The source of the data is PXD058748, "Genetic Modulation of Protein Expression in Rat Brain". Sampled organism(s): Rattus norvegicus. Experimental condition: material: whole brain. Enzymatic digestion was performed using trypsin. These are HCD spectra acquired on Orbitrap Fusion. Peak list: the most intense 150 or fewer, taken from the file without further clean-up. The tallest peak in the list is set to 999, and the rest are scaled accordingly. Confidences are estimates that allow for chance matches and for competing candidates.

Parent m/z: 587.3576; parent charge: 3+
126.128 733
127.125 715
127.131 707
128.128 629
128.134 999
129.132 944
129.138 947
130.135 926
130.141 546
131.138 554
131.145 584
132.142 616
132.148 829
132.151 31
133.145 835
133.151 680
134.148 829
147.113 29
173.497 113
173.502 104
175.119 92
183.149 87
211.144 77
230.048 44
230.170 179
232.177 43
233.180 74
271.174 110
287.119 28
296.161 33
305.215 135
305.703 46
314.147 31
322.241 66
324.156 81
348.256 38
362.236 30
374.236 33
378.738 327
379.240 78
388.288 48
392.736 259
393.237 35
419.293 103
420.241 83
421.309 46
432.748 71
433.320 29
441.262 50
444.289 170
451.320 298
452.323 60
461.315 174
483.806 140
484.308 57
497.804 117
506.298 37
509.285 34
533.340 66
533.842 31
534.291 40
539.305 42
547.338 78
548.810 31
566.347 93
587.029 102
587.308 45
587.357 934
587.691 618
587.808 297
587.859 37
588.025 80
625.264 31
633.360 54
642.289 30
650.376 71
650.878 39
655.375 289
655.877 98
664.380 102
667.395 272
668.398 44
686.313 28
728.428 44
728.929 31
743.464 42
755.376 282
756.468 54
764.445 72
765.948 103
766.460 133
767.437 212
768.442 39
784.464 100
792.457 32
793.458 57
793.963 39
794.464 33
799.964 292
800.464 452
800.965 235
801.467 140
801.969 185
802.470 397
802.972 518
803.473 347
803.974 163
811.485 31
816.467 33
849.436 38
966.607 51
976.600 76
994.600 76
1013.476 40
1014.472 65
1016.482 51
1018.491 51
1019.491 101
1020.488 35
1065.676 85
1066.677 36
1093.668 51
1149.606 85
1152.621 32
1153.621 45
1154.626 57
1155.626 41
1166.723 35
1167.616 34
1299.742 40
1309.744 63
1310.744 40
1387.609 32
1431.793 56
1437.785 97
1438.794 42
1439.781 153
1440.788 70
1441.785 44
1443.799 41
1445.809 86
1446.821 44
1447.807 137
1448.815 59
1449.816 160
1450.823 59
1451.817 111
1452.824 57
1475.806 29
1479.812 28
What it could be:
1. (tmtpro)-RPPEPLVTDK(tmtpro) (prob. 99%)
Modifications: a TMTpro tag on the N-terminus and a TMTpro tag on K10; Share of listed intensity explained: 67%; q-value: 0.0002; Taxon: Rattus norvegicus; Precursor neutral mass: 1759.051 Da; Stretches of unproven order: P2-E4
Peak labels: reporter ion 126.128 | reporter ion 127.125 | reporter ion 127.131 | reporter ion 128.128 | reporter ion 128.134 | reporter ion 129.132 | reporter ion 129.138 | reporter ion 130.135 | reporter ion 130.141 | reporter ion 131.138 | reporter ion 131.145 | reporter ion 132.142 | reporter ion 132.148 | reporter ion 132.151 | reporter ion 133.145 | reporter ion 133.151 | reporter ion 134.148 | b2-NH3²⁺ 271.174 | whole tag 305.215 | internal-PPE 324.156 | b4²⁺ 392.736 | b4²⁺+i 393.237 | b5-NH3²⁺ 432.748 | a1 433.320 | b5²⁺ 441.262 | y1 451.320 | y1+i 452.323 | b1 461.315 | b6²⁺ 497.804 | internal-PPEPL 534.291 | b7²⁺ 547.338 | y2 566.347 | parent³⁺ 587.357 | parent³⁺+i 587.691 | parent³⁺+2i 588.025 | internal-PPEPLV 633.360 | y9²⁺ 650.376 | y9²⁺+i 650.878 | b9²⁺ 655.375 | b9²⁺+i 655.877 | y3 667.395 | y3+i 668.398 | a4 756.468 | y4 766.460 | b4-NH3 767.437 | b4-NH3+i 768.442 | b4 784.464 | a6 966.607 | y6 976.600 | b6 994.600 | a7 1065.676 | a7+i 1066.677 | b7 1093.668 | y9 1299.742 | b9 1309.744 | b9+i 1310.744